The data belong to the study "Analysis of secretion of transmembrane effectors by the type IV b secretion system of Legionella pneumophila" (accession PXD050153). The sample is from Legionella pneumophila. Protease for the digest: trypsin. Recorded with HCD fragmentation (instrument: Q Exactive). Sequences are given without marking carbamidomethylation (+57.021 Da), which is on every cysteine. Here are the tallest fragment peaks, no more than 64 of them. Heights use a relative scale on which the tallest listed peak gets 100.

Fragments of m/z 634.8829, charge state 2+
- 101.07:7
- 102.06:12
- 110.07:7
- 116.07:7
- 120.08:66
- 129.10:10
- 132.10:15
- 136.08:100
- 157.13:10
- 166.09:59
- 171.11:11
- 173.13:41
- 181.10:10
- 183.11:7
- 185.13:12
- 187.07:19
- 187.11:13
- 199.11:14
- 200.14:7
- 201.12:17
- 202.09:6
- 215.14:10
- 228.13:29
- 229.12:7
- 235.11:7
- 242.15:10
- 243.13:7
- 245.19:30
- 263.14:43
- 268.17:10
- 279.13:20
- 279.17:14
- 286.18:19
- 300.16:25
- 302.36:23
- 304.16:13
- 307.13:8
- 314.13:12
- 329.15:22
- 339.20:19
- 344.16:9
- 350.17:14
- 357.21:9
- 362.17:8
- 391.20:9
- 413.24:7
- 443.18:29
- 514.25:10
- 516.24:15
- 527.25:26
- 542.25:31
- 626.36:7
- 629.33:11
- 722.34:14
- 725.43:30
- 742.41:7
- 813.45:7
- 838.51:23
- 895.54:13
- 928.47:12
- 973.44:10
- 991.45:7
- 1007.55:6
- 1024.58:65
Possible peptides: {"KQIQQVIGEIL": "high, 99%"}
Chemical formula: C57H101N15O17 | Precursor error: +1.0 ppm | Matched intensity: 19% | Cleavages seen: 6 of 10 | Specificity: one end was not made by the enzyme | Stretches of unproven order: K1-Q5
Ion assignments:
132.10 → y1
245.19 → y2
626.36 → b5
725.43 → b6
838.51 → b7
895.54 → b8
1024.58 → b9
413.24 → y4-H2O
1007.55 → b9-NH3
101.07 → imm Q
102.06 → imm E